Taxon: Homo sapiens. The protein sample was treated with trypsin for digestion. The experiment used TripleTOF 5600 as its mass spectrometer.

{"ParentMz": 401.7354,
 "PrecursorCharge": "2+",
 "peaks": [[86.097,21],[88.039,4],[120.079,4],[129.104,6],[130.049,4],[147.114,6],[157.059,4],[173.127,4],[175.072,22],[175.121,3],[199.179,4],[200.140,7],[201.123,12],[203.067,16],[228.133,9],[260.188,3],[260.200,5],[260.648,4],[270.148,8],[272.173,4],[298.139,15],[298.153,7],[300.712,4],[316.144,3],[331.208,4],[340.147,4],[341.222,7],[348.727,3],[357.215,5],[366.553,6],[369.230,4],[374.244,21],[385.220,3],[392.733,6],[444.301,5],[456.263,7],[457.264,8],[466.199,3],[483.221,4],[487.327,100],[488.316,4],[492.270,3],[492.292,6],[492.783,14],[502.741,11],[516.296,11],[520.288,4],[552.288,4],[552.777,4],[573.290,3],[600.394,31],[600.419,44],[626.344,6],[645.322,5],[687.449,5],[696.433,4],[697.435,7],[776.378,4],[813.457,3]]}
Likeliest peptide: DSLINLK
Match confidence: 0.99
Calculated monoisotopic mass: 801.4596 Da
Share of listed intensity explained: 53%
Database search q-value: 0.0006
Protein match: CDGSH iron-sulfur domain-containing protein 2 (CISD2, Q8N5K1)
Position in protein: 68-74
Measured neutral mass: 801.456 Da
Order taken from the database: none
Marked peaks: 86.097 L/I immonium, 88.039 a1, 129.104 y1-H2O, 147.114 y1, 175.072 a2, 203.067 b2, 260.200 y2, 298.139 b3-H2O, 300.712 y5^2+, 341.222 int(LIN), 357.215 y3-NH3, 374.244 y3, 392.733 parent-H2O^2+, 487.327 y4, 600.419 y5, 687.449 y6